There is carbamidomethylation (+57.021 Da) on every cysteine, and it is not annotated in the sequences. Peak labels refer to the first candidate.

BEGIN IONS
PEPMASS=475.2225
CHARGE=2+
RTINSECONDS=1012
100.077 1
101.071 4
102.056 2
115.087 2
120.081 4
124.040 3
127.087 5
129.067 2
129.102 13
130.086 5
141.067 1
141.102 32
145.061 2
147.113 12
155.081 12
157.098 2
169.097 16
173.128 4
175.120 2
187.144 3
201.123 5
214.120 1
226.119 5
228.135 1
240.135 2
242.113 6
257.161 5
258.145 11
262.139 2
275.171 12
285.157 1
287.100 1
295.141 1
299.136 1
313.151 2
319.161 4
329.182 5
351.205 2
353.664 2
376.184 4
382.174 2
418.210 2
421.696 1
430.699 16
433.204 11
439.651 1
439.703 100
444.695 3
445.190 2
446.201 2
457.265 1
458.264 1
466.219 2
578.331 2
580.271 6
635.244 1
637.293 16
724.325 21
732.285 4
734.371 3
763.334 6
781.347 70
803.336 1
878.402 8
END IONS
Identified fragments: y1 +K at 147.113, y2 +D at 262.139, y3 +G at 319.161, y4 +G at 376.184, y5 +G at 433.204, y6 +F at 580.271, y7 +G at 637.293, y8 +S at 724.325, y9 +G at 781.347, y10 +P at 878.402, y10^2 at 439.703, b2 +AP at 169.097, b3 +G at 226.119, b4 +S at 313.151, b10 at 803.336, y1-H2O at 129.102, y1-NH3 at 130.086, y8-H2O^2 at 353.664, y9-H2O at 763.334, y9-H2O^2 at 382.174, y10-H2O^2 at 430.699, b4-H2O at 295.141, a2 at 141.102, a4 at 285.157, parent-H2O^2 at 466.219, int PG-CO at 127.087, int GS at 145.061, int PG at 155.081, int PGS at 242.113, int GGGD at 287.100, int PGSG at 299.136, int PGSGF at 446.201, imm F at 120.081
Matches:
- APGSGFGGGDK (0.99)
Calculated mass: 948.4301 Da
Precursor error: +0.4 ppm
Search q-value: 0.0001
From protein: Plectin/eS10 N-terminal domain-containing protein (AXG93_773s1910, A0A176WA08)
Taxon: Marchantia polymorpha
Measured neutral mass: 948.430 Da
Order not shown by the fragments: none

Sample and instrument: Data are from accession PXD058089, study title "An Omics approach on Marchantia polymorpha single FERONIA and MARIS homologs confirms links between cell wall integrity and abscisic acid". The specimen is from Marchantia polymorpha. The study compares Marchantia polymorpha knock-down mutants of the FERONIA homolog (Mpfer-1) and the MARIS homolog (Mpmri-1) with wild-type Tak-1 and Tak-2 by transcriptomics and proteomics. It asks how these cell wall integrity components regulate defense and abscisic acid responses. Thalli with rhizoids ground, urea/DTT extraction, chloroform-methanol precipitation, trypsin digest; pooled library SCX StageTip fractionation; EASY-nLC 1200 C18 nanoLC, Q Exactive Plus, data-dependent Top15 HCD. Conditions of this sample: run type: fraction series; material: thallus with rhizoids; pooled conditions: Tak-1, Tak-2, Mpfer-1, Mpmri-1; extract: strong cation exchange fractionation; fraction: SCX fraction 6. Digestion protease: trypsin. Spectra from Q Exactive Plus, fragmentation method HCD.